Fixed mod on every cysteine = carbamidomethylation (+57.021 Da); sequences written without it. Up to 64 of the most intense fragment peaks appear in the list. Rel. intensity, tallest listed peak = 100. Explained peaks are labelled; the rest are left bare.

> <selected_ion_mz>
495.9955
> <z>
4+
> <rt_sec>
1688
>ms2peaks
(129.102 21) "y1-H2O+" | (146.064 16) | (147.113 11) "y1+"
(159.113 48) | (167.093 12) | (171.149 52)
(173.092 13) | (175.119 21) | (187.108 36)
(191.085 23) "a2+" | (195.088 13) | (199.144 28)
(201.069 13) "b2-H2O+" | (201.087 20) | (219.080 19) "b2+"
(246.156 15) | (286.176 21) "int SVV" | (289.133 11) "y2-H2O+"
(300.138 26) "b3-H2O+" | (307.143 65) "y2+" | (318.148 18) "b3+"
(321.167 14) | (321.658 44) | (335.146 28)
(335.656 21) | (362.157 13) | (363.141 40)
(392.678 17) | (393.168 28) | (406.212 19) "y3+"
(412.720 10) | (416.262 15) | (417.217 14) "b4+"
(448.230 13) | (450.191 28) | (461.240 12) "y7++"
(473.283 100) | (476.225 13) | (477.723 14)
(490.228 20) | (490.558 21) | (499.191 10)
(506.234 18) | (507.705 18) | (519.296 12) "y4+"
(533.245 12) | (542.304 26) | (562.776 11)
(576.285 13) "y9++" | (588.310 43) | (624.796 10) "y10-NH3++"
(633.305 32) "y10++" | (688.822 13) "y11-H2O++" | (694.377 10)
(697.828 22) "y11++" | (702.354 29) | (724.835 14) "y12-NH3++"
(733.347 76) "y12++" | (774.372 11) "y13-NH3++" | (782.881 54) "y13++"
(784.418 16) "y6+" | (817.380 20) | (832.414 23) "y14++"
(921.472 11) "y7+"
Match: MSVVVAENTEHHQLVCK (confident, 99%)
Modifications: only the fixed ones | Elemental formula: C83H137N25O27S2 | Bonds covered: 13 of 16 | From protein: Magnesium-transporting ATPase, P-type 1 (mgtA, P0ABB9) | Taxon: Escherichia coli | Neutral mass: 1979.953 Da | Order not fixed by the main ion series: M1-S2, T9-E10, H12-Q13

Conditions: Derived from Escherichia coli. Sample conditions: run type: fraction series; strain: K12; material: cells; treatment: photo-leucine labelling and in-cell UV crosslinking; dose: 0.75 mM photo-leucine; time: 22 h growth; medium: M9 minimal medium with 0.2% glucose; extract: membrane fraction, crosslinked peptides enriched by SCX and SEC; fraction: SCX20_SEC10. Digested with trypsin. Data were collected on Orbitrap Fusion Lumos.